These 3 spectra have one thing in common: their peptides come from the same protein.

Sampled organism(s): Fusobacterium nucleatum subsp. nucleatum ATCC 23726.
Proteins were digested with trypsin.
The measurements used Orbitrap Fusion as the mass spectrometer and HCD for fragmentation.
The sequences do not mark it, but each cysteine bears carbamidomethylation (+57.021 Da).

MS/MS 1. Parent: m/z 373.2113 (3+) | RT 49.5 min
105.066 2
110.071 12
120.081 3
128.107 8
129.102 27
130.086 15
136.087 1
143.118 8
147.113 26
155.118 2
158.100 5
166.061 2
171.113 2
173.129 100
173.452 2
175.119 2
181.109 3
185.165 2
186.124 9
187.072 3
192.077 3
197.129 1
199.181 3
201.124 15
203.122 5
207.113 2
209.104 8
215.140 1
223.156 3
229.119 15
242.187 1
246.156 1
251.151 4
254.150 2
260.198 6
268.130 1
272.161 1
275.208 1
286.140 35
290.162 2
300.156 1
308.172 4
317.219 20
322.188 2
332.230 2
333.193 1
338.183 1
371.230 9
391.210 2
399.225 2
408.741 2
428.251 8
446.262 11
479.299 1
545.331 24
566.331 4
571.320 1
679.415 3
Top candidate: MVAHLSFGKK
Match confidence: very strong
Other contenders: -
Matched peaks: imm. H = 110.071, imm. F = 120.081, y_1-H2O = 129.102, y_1-NH3 = 130.086, y_1 = 147.113, a_2 = 203.122, y_2 = 275.208, y_3 = 332.230, y_7^2 = 408.741, y_4 = 479.299, y_5 = 566.331, y_6 = 679.415

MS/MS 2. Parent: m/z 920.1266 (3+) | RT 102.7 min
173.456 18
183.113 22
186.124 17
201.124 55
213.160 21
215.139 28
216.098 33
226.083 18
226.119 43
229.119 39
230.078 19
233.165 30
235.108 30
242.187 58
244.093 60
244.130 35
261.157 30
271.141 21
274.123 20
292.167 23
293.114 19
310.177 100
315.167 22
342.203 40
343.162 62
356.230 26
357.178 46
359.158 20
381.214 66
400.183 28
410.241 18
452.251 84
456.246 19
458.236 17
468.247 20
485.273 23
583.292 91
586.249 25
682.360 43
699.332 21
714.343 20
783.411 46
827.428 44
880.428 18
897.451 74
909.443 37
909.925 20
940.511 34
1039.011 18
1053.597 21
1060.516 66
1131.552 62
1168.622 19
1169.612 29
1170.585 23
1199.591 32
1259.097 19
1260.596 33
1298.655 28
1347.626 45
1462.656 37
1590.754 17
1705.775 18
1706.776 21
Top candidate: IKNELNDLIDKDSEAYNTVMAAYK
Match confidence: very strong
Other contenders: -
Matched peaks: internal TV-H2O = 183.113, internal TV = 201.124, internal NT = 216.098, internal NE-H2O = 226.083, internal DL = 229.119, internal ND = 230.078, internal AY = 235.108, b_2 = 242.187, internal NE = 244.093, internal DK = 244.130, internal MAA = 274.123, y_2-H2O = 292.167, y_2 = 310.177, internal NTV = 315.167, internal DLI = 342.203, internal LND = 343.162, b_3 = 356.230, internal NEL = 357.178, internal DKD = 359.158, y_3 = 381.214, y_4 = 452.251, internal LNDL = 456.246, b_4-NH3 = 468.247, b_4 = 485.273, y_5 = 583.292, y_6 = 682.360, y_7 = 783.411, b_7 = 827.428, y_8-NH3 = 880.428, y_8 = 897.451, b_8 = 940.511, b_18^2 = 1039.011, b_9 = 1053.597, y_9 = 1060.516, y_10 = 1131.552, b_10 = 1168.622, y_22^2 = 1259.097, y_11 = 1260.596, y_12 = 1347.626, y_13 = 1462.656, y_14 = 1590.754, y_15 = 1705.775, y_15 M+1 = 1706.776

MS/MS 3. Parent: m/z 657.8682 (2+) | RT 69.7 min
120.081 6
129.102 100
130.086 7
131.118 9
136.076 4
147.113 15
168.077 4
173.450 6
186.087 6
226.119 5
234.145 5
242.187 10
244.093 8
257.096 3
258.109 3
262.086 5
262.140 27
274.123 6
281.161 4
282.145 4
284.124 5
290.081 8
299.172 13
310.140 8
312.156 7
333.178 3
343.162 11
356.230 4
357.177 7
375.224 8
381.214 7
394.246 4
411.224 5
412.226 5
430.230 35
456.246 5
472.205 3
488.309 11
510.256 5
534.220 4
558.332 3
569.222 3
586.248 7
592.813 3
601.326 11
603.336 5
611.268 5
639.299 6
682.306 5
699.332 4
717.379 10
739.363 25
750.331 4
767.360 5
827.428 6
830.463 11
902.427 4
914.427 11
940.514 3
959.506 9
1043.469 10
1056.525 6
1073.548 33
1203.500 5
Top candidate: IKNELNDLIDK
Match confidence: very strong
Other contenders: -
Matched peaks: y_1-H2O = 129.102, y_1-NH3 = 130.086, y_1 = 147.113, b_2 = 242.187, y_2 = 262.140, internal LND = 343.162, b_3 = 356.230, internal NEL = 357.177, y_3 = 375.224, internal LNDL = 456.246, internal ELND = 472.205, y_4 = 488.309, y_10-NH3^2 = 592.813, y_10^2 = 601.326, y_5 = 603.336, y_6 = 717.379, b_7 = 827.428, y_7 = 830.463, b_8 = 940.514, y_8 = 959.506, y_9-NH3 = 1056.525, y_9 = 1073.548
Further peaks fit a co-eluting peptide: ICEFQEEFSK (2+, m/z 658.80): y_2 = 234.145, b_2 = 274.123, y_3 = 381.214, y_4 = 510.256, y_5 = 639.299, y_6 = 767.360, y_7 = 914.427, y_8 = 1043.469, y_9 = 1203.500

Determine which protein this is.
Formiminotransferase-cyclodeaminase (HMPREF0397_0587, D5RBK2).

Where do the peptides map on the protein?
MVAHLSFGKK (41-50), IKNELNDLIDK (73-83), IKNELNDLIDKDSEAYNTVMAAYK (73-96).

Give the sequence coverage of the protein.
Out of 212 residues, 34; that is 16%.